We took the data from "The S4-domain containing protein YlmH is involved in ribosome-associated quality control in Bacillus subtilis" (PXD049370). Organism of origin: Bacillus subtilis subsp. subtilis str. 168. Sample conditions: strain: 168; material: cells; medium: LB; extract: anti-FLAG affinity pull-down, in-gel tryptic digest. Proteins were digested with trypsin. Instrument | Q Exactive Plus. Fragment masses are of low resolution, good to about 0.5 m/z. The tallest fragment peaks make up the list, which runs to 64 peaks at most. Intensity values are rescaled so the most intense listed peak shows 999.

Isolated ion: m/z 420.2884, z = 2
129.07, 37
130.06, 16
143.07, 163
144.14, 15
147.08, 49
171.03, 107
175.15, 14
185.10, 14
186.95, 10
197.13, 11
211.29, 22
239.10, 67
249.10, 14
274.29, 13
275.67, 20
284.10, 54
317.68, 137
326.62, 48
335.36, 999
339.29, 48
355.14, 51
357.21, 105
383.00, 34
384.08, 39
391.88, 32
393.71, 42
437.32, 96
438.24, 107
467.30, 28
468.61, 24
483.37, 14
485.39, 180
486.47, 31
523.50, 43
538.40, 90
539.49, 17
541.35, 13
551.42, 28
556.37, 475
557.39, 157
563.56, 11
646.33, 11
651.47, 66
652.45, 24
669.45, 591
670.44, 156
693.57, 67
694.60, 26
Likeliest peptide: GILAKPLK
Assignment confidence: almost certain
Mods: none
Molecular formula: C40H74N10O9
Calculated monoisotopic mass: 838.5640 Da
Bonds covered: 6 of 7
Protein: DNA-directed RNA polymerase subunit beta' (rpoC, P37871)
Neutral mass: 838.562 Da
Order not fixed by the main ion series: P6-L7
Annotated peaks:
129.07, 37 "y1-18"
130.06, 16 "unknown"
143.07, 163 "a2"
144.14, 15 "unknown"
147.08, 49 "y1"
171.03, 107 "b2"
175.15, 14 "unknown"
185.10, 14 "unknown"
186.95, 10 "unknown"
197.13, 11 "unknown"
211.29, 22 "unknown"
239.10, 67 "unknown"
249.10, 14 "unknown"
274.29, 13 "unknown"
275.67, 20 "unknown"
284.10, 54 "b3"
317.68, 137 "unknown"
326.62, 48 "unknown"
335.36, 999 "y6^2"
339.29, 48 "y3-18"
355.14, 51 "b4"
357.21, 105 "y3"
383.00, 34 "unknown"
384.08, 39 "unknown"
391.88, 32 "y7^2"
393.71, 42 "unknown"
437.32, 96 "unknown"
438.24, 107 "unknown"
467.30, 28 "y4-18"
468.61, 24 "unknown"
483.37, 14 "unknown"
485.39, 180 "y4"
486.47, 31 "y4 iso1"
523.50, 43 "unknown"
538.40, 90 "y5-18"
539.49, 17 "y5-18 iso1"
541.35, 13 "unknown"
551.42, 28 "unknown"
556.37, 475 "y5"
557.39, 157 "y5 iso1"
563.56, 11 "unknown"
646.33, 11 "unknown"
651.47, 66 "y6-18"
652.45, 24 "unknown"
669.45, 591 "y6"
670.44, 156 "y6 iso1"
693.57, 67 "b7"
694.60, 26 "b7 iso1"